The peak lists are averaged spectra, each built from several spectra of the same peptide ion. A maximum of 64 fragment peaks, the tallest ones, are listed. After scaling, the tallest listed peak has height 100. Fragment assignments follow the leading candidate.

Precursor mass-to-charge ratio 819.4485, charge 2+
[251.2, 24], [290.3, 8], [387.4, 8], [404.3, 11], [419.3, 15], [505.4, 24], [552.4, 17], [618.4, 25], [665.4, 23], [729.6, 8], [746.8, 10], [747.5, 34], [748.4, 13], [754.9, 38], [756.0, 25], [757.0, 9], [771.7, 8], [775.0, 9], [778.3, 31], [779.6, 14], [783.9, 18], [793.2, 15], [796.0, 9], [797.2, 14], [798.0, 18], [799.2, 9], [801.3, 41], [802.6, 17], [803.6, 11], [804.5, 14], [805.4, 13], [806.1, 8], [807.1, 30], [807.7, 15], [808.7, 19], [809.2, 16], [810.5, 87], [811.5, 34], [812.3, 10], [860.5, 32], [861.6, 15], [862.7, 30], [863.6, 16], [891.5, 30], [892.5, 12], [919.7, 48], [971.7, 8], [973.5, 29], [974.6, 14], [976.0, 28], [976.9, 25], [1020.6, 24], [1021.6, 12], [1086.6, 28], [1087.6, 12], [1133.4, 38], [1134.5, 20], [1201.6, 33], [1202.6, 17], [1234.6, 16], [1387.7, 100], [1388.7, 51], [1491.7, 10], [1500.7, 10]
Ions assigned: 1387.7 is y11; 810.5 is precursor-H2O++; 1388.7 is y11 isotope; 1133.4 is b9; 747.5 is y6; 1201.6 is y10; 860.5 is y7; 778.3 is b6; 891.5 is b7; 973.5 is y8; 1086.6 is y9; 618.4 is y5; 505.4 is y4; 1020.6 is b8; 251.2 is b2; 665.4 is b5; 1134.5 is b9 isotope; 552.4 is b4; 1202.6 is y10 isotope; 1234.6 is b10; 419.3 is b3-H2O; 861.6 is y7 isotope; 974.6 is y8 isotope; 748.4 is y6 isotope; 1087.6 is y9 isotope; 892.5 is b7 isotope; 1021.6 is b8 isotope; 404.3 is y3; 1500.7 is y12; 1491.7 is b12; 729.6 is y6-H2O; 387.4 is y3-NH3
Assignment: HLWDLLLELTQEK
Probability: 99%
Modified residues: none; Molecular formula: C76H120N18O22; Monoisotopic mass: 1636.8825 Da; Bonds covered: 11 of 12; Order not fixed by the main ion series: Q11-E12

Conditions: Sample organism: Rattus norvegicus. Dissociation method: CID. Fragment tolerance: 0.5 m/z.